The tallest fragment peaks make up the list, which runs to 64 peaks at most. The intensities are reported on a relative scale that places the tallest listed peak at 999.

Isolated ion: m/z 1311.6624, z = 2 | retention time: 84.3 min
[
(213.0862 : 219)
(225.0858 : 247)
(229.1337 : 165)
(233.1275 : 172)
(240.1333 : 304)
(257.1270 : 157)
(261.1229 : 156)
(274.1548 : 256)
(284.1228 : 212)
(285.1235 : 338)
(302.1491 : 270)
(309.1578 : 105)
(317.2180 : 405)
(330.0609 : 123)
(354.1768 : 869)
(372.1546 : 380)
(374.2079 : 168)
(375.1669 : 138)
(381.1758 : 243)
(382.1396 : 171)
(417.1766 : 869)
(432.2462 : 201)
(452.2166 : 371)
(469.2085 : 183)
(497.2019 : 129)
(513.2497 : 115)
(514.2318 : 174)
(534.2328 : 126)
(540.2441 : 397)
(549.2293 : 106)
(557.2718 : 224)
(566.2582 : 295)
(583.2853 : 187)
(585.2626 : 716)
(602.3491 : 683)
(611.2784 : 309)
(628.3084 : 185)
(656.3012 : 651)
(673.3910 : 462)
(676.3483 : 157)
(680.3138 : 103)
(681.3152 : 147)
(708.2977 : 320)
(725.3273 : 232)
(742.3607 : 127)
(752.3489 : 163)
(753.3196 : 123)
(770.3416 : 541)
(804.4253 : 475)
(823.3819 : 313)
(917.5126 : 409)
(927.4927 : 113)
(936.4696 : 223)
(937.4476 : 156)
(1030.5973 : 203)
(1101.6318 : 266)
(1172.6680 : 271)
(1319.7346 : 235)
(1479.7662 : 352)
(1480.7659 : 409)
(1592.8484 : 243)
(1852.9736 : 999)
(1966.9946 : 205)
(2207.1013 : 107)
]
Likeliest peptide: [+57.0215]-FPDPAANPYLC[+57.0215]FAALLMAGLDGIK (prob. 0.75)
Neutral mass: 2621.310 Da
Annotation: 317.2180 -> y3+ | 432.2462 -> y4+ | 602.3491 -> y6+ | 673.3910 -> y7+ | 804.4253 -> y8+ | 917.5126 -> y9+ | 1030.5973 -> y10+ | 1101.6318 -> y11+ | 1172.6680 -> y12+ | 1319.7346 -> y13+ | 1479.7662 -> y14+ | 1592.8484 -> y15+ | 1852.9736 -> y17+ | 1966.9946 -> y18+ | 302.1491 -> b2+ | 417.1766 -> b3+ | 514.2318 -> b4+ | 585.2626 -> b5+ | 656.3012 -> b6+ | 770.3416 -> b7+ | 753.3196 -> b7-NH3+ | 274.1548 -> a2+ | 557.2718 -> a5+ | 628.3084 -> a6+ | 213.0862 -> int. PD | 233.1275 -> int. PY-CO | 240.1333 -> int. PAA | 261.1229 -> int. PY | 284.1228 -> int. DPA | 354.1768 -> int. PAAN | 374.2079 -> int. PYL | 375.1669 -> int. NPY | 381.1758 -> int. PDPA | 452.2166 -> int. PDPAA | 534.2328 -> int. PYLC[+57.0215] | 566.2582 -> int. PDPAAN | 1480.7659 -> y14+ 13C

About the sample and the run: Biological source: Escherichia coli. enzyme=trypsin. Data were collected with HCD fragmentation on Q Exactive.